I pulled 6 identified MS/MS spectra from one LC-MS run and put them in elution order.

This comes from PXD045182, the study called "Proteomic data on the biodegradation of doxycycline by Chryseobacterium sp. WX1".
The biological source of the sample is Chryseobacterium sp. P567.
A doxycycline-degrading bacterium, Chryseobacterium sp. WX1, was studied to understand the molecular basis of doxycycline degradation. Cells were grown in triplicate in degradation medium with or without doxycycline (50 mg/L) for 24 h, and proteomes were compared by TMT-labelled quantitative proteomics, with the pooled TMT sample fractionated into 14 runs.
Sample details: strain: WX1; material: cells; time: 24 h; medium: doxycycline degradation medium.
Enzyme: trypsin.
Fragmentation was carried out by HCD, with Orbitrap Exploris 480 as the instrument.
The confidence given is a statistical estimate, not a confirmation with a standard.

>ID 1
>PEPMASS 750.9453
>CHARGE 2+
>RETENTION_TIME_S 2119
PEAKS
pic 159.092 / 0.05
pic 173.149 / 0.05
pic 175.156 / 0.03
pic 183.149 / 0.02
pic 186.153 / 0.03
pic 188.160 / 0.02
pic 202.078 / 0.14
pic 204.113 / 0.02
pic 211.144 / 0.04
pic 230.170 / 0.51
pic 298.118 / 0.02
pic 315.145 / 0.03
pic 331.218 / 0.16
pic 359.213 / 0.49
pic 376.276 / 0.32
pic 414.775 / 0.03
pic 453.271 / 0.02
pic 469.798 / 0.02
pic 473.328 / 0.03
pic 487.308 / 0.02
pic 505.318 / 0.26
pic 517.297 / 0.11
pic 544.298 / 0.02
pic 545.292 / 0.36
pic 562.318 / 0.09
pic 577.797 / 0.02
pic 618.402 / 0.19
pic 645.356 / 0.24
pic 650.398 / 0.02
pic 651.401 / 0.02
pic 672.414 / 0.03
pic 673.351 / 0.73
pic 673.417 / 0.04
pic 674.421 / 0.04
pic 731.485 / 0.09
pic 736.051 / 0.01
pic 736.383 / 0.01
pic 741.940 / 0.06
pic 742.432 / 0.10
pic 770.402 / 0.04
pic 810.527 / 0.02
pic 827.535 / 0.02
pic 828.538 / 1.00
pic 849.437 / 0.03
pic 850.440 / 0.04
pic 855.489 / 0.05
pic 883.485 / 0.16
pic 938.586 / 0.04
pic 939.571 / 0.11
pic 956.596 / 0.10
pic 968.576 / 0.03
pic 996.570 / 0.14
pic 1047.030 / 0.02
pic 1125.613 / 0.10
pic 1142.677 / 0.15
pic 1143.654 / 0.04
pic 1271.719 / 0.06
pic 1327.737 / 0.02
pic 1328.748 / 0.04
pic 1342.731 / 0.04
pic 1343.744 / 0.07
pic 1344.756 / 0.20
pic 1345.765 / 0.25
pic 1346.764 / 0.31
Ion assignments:
- y(5), 828.538
- b(3), 673.351
- intact tag, 230.170
- b(1), 359.213
- b(2), 545.292
- y(1), 376.276
- y(2), 505.318
- a(3), 645.356
- y(3), 618.402
- a(1), 331.218
- b(5), 883.485
- y(7), 1142.677
- b(6), 996.570
- y(6)-NH3, 939.571
- a(2), 517.297
- prec-NH3^2+, 742.432
- b(7), 1125.613
- y(6), 956.596
- y(4), 731.485
- prec-H2O^2+, 741.940
- a(5), 855.489
- W immonium, 159.092
- y(6)-H2O, 938.586
- b(4), 770.402
- internal-PL, 211.144
- internal-WQ, 315.145
- a(6), 968.576
- y(5)^2+, 414.775
- y(6)-H2O^2+, 469.798
- internal-PLIE, 453.271
- y(5)-H2O, 810.527
- internal-PL-CO, 183.149
- y(2)-H2O, 487.308
Peptide: [TMT6plex]-EWQPLIEK[TMT6plex] (0.99)

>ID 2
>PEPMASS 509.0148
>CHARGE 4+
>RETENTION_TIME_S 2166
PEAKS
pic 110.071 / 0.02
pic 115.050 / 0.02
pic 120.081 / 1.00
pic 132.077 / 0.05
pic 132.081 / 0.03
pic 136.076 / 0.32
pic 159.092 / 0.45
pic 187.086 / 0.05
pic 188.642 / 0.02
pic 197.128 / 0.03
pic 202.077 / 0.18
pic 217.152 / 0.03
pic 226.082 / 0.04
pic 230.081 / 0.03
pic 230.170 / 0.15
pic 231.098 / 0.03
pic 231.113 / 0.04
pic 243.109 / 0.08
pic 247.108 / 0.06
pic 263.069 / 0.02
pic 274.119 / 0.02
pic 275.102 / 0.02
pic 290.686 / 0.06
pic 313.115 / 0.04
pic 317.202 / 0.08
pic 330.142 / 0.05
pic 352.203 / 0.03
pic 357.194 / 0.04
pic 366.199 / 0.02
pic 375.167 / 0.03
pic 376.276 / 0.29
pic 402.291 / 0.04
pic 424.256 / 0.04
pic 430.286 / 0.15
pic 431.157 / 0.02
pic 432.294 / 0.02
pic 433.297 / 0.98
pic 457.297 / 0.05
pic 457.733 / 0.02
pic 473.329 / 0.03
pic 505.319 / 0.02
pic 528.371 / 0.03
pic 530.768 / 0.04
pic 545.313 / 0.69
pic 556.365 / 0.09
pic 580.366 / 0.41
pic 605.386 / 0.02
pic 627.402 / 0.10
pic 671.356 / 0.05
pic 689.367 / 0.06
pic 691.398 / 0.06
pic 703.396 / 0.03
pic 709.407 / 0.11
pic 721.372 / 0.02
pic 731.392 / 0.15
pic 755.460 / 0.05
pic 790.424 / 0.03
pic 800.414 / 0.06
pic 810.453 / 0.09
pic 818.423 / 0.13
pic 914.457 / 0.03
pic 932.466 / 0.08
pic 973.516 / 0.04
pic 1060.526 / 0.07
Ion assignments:
- F immonium, 120.081
- y(2), 433.297
- b(3), 545.313
- W immonium, 159.092
- y(3), 580.366
- Y immonium, 136.076
- y(1), 376.276
- intact tag, 230.170
- b(2), 430.286
- b(4), 731.392
- b(5), 818.423
- y(4), 709.407
- y(5), 810.453
- b(1), 317.202
- internal-NQ, 243.109
- b(6), 932.466
- b(7), 1060.526
- b(5)-H2O, 800.414
- y(3)^2+, 290.686
- y(4)-H2O, 691.398
- internal-SNQ, 330.142
- y(6), 973.516
- a(2), 402.291
- internal-TE, 231.098
- b(6)-H2O, 914.457
- a(4), 703.396
- y(2)^2+, 217.152
- a(5), 790.424
- internal-WS, 274.119
- y(1)^2+, 188.642
Peptide: [TMT6plex]-SLDWSNQYTEFGK[TMT6plex] (0.99)

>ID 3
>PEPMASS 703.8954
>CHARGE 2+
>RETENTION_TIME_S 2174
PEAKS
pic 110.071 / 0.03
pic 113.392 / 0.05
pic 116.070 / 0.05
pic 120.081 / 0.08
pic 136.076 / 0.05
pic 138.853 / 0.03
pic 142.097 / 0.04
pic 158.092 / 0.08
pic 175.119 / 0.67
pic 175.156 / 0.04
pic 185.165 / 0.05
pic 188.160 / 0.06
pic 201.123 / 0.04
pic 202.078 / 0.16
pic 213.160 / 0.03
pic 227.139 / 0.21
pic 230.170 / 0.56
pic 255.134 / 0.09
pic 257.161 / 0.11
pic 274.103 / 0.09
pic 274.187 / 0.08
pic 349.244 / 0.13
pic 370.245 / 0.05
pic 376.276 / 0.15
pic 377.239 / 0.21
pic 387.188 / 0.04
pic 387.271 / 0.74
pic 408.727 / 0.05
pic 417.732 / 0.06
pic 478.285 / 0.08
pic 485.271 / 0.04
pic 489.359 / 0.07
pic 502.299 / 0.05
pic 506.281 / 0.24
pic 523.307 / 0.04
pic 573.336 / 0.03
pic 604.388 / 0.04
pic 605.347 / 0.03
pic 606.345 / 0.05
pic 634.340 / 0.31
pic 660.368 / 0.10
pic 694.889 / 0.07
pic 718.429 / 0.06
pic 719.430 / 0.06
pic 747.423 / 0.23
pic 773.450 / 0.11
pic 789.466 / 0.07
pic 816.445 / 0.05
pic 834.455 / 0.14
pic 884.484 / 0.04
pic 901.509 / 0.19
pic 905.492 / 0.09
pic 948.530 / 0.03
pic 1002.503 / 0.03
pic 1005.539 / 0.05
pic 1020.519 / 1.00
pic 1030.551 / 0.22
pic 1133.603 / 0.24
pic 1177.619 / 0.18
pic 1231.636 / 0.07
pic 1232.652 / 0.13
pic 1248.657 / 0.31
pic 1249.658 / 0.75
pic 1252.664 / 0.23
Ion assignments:
- b(7), 1020.519
- y(3), 387.271
- y(1), 175.119
- intact tag, 230.170
- b(3), 634.340
- b(2), 506.281
- b(8), 1133.603
- b(4), 747.423
- y(9), 1030.551
- b(1), 377.239
- y(8), 901.509
- b(5), 834.455
- a(1), 349.244
- y(2)-NH3, 257.161
- y(7), 773.450
- y(6), 660.368
- internal-SAD, 274.103
- b(6), 905.492
- F immonium, 120.081
- y(1)-NH3, 158.092
- y(2), 274.187
- a(2), 478.285
- prec-H2O^2+, 694.889
- a(4), 719.430
- b(5)-H2O, 816.445
- a(3), 606.345
- internal-LV-CO, 185.165
- y(4), 502.299
- y(3)-NH3, 370.245
- y(8)-NH3, 884.484
- internal-LSAD, 387.188
- y(4)-NH3, 485.271
- internal-LS, 201.123
- internal-LV, 213.160
- y(5), 573.336
- b(7)-H2O, 1002.503
Peptide: [TMT6plex]-FEQLSADLVR (0.99)

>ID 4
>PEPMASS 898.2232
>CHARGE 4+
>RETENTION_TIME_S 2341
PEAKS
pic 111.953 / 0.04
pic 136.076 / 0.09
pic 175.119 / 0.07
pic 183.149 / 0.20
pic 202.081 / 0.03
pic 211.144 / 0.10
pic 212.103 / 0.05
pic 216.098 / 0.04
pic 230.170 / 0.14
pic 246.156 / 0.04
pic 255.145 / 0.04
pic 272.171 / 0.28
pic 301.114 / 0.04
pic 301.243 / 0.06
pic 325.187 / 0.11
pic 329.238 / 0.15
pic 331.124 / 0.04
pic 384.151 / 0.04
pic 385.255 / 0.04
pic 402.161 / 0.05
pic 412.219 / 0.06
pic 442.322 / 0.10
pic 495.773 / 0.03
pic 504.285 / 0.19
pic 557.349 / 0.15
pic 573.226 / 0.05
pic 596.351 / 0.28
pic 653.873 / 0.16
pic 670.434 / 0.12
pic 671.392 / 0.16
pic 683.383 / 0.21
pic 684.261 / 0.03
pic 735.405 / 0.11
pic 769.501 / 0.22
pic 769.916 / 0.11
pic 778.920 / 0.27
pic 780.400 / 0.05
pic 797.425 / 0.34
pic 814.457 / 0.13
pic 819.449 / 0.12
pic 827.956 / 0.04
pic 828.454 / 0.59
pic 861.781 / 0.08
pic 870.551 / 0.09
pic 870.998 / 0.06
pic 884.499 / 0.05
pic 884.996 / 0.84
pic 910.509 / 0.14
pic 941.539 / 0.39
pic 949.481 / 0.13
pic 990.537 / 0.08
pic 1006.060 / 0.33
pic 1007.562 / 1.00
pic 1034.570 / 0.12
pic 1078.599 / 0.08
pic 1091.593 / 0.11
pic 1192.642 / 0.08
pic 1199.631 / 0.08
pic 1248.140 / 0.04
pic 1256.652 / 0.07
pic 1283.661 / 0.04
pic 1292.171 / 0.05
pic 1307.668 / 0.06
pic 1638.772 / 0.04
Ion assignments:
- y(9), 1007.562
- b(11)^2+, 884.996
- b(10)^2+, 828.454
- b(12)^2+, 941.539
- y(7), 797.425
- b(13)^2+, 1006.060
- y(2), 272.171
- y(5), 596.351
- b(9)^2+, 778.920
- y(6), 683.383
- internal-PL-CO, 183.149
- y(9)^2+, 504.285
- b(4), 671.392
- b(7)^2+, 653.873
- b(1), 329.238
- intact tag, 230.170
- y(8), 910.509
- b(6), 949.481
- b(10)-H2O^2+, 819.449
- b(14)^2+, 1034.570
- b(8)^2+, 735.405
- b(9)-H2O^2+, 769.916
- internal-PLN, 325.187
- b(15)^2+, 1091.593
- internal-PL, 211.144
- b(2), 442.322
- Y immonium, 136.076
- y(10), 1078.599
- y(9)-NH3, 990.537
- b(17)^2+, 1199.631
- y(11), 1192.642
- b(18)^2+, 1256.652
- y(1), 175.119
- internal-PLNS, 412.219
- y(12), 1307.668
- a(1), 301.243
- y(7)-NH3, 780.400
- b(19)^2+, 1292.171
- internal-EGNT, 402.161
- internal-PN, 212.103
- y(2)-NH3, 255.145
- internal-EGN, 301.114
- b(18)-NH3^2+, 1248.140
- internal-NTD, 331.124
- b(19)-NH3^2+, 1283.661
- y(3), 385.255
- internal-NT, 216.098
- internal-NS, 202.081
- y(9)-NH3^2+, 495.773
Peptide: [TMT6plex]-VINDYDK[TMT6plex]YSVLIEGNTDNAPLNSPNLPR (0.90)

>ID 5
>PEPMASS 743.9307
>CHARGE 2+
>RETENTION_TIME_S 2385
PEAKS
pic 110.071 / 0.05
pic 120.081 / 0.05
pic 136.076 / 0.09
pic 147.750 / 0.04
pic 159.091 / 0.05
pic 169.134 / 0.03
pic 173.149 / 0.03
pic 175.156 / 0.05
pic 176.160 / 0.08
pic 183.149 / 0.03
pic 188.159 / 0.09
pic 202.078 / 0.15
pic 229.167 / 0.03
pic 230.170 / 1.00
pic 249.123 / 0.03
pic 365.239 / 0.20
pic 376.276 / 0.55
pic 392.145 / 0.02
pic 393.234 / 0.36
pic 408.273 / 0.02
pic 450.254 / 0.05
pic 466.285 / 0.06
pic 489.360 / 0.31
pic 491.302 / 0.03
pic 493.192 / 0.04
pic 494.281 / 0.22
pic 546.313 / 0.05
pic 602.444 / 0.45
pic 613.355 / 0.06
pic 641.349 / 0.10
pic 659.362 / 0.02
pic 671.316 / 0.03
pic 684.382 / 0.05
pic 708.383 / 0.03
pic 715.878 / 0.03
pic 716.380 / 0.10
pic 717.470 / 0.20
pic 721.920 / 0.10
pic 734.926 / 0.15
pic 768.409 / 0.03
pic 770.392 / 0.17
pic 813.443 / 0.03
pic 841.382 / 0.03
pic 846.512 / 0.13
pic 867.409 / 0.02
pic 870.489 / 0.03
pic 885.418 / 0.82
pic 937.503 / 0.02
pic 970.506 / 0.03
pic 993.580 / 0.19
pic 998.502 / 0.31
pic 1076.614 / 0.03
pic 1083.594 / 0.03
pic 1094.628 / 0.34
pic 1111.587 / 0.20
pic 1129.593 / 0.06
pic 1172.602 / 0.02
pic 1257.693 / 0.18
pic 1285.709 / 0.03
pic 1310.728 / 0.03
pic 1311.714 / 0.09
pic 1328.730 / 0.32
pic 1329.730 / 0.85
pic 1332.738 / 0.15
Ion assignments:
- intact tag, 230.170
- b(5), 885.418
- y(1), 376.276
- y(3), 602.444
- b(1), 393.234
- y(7), 1094.628
- y(2), 489.360
- b(6), 998.502
- b(2), 494.281
- b(7), 1111.587
- a(1), 365.239
- y(4), 717.470
- y(6), 993.580
- b(4), 770.392
- prec-H2O^2+, 734.926
- y(5), 846.512
- b(3), 641.349
- Y immonium, 136.076
- a(3), 613.355
- a(2), 466.285
- F immonium, 120.081
- internal-TFED, 493.192
- a(6), 970.506
- y(7)-H2O, 1076.614
- internal-TF, 249.123
- a(7), 1083.594
- internal-FED, 392.145
- b(5)-H2O, 867.409
Peptide: [TMT6plex]-YTFEDILK[TMT6plex] (0.99)

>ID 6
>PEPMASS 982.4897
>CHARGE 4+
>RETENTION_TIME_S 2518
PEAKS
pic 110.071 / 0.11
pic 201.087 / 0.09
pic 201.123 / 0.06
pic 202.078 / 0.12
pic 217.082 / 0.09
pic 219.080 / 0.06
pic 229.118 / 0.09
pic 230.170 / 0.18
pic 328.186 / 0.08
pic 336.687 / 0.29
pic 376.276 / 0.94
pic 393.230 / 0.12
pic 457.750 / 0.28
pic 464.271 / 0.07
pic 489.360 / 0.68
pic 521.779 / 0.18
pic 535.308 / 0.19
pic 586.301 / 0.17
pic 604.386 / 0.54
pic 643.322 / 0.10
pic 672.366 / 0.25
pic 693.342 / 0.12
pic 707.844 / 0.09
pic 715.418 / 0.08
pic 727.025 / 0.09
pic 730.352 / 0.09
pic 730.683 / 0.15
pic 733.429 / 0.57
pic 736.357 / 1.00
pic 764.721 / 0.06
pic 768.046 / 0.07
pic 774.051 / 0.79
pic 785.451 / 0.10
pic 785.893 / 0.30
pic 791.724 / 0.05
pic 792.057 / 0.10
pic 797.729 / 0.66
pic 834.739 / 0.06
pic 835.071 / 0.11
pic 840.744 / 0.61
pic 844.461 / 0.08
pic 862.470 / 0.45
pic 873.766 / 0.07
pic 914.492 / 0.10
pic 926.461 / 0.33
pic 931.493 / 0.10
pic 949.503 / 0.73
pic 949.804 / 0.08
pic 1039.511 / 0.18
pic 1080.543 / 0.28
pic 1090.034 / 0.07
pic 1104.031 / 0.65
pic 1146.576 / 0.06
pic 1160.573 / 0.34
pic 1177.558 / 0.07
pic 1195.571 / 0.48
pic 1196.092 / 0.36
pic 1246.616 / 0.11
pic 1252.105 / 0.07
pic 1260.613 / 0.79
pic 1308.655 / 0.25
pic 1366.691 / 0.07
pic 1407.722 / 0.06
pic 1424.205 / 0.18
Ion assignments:
- b(17)^3+, 736.357
- y(1), 376.276
- b(18)^3+, 774.051
- b(20)^2+, 1260.613
- y(6), 949.503
- y(2), 489.360
- b(19)^3+, 797.729
- b(17)^2+, 1104.031
- b(20)^3+, 840.744
- y(4), 733.429
- y(3), 604.386
- y(8), 1195.571
- y(5), 862.470
- b(19)^2+, 1196.092
- b(18)^2+, 1160.573
- b(14)^2+, 926.461
- b(11)^2+, 785.893
- b(4)^2+, 336.687
- b(6)^2+, 457.750
- y(7), 1080.543
- y(9), 1308.655
- b(4), 672.366
- b(3), 535.308
- b(7)^2+, 521.779
- b(23)^2+, 1424.205
- intact tag, 230.170
- b(16)^2+, 1039.511
- b(8)^2+, 586.301
- b(5)^2+, 393.230
- b(16)^3+, 693.342
- H immonium, 110.071
- b(6), 914.492
- b(5), 785.451
- y(6)-H2O, 931.493
- b(9)^2+, 643.322
- internal-EV, 229.118
- internal-AE, 201.087
- b(10)^2+, 707.844
- internal-SE, 217.082
- internal-VLD, 328.186
- y(5)-H2O, 844.461
- b(23)^3+, 949.804
- y(4)-H2O, 715.418
- b(21)^3+, 873.766
- b(22)^2+, 1366.691
- y(8)-H2O, 1177.558
- b(2), 464.271
- b(20)-NH3^2+, 1252.105
- internal-EV-CO, 201.123
- y(10), 1407.722
- internal-MS, 219.080
Peptide: [TMT6plex]-AYAHLEQENERPPSPEELAEVLDMSEEDIK[TMT6plex] (0.99)